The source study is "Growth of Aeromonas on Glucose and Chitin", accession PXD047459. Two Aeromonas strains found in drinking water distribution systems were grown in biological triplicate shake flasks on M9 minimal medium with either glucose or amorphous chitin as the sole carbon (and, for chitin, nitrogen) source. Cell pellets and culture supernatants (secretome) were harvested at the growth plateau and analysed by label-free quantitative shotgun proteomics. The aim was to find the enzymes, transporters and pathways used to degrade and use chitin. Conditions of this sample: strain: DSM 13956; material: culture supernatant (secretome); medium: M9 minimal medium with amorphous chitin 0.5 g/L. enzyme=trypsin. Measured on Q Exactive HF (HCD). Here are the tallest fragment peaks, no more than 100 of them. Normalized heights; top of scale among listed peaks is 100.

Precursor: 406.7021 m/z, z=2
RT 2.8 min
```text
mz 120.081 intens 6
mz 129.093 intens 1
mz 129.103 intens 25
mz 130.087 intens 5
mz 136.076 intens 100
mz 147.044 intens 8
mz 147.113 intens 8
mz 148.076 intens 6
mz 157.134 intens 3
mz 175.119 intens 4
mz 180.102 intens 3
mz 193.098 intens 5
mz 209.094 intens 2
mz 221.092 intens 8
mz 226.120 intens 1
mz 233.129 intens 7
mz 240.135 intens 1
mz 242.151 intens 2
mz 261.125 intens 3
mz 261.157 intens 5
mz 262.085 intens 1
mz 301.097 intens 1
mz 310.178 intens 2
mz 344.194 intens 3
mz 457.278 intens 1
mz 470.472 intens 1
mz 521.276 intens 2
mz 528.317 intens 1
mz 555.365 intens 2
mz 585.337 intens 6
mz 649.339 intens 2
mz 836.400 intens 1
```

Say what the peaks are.
136.076 -> imm(Y), 129.103 -> y1-H2O, 221.092 -> b2, 147.113 -> y1, 585.337 -> y6-CH4SO, 130.087 -> y1-NH3, 193.098 -> a2, 261.157 -> y2, 261.125 -> int(IM(+15.99)), 344.194 -> y3-CH4SO, 649.339 -> y6, 242.151 -> int(GAI), 521.276 -> y4, 528.317 -> y5-CH4SO, 262.085 -> int(M(+15.99)N), 457.278 -> y4-CH4SO

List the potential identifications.
YGAIM(+15.99)NK
Assignment confidence: firm, 99%
Other possibilities: none

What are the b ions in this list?
b2.